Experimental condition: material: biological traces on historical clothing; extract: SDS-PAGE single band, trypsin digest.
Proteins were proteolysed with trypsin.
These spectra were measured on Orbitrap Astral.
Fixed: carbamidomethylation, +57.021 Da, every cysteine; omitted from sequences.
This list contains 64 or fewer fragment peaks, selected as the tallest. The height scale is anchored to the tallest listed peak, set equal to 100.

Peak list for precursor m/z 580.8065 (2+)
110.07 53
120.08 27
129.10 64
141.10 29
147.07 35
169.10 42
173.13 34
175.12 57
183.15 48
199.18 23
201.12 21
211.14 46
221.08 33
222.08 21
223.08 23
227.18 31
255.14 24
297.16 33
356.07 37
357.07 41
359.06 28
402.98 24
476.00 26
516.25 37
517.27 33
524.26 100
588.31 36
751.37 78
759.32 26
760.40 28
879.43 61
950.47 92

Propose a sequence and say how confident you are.
LPAQYANLDR
Assignment confidence: almost certain

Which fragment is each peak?
y1 +R = 175.12 | y4 +NLD = 517.27 | y5 +A = 588.31 | y6 +Y = 751.37 | y7 +Q = 879.43 | y8 +A = 950.47 | y9^2 +P = 524.26 | b2 +LP = 211.14 | a2 = 183.15 | int PA-CO = 141.10 | int PA = 169.10 | int PAQ = 297.16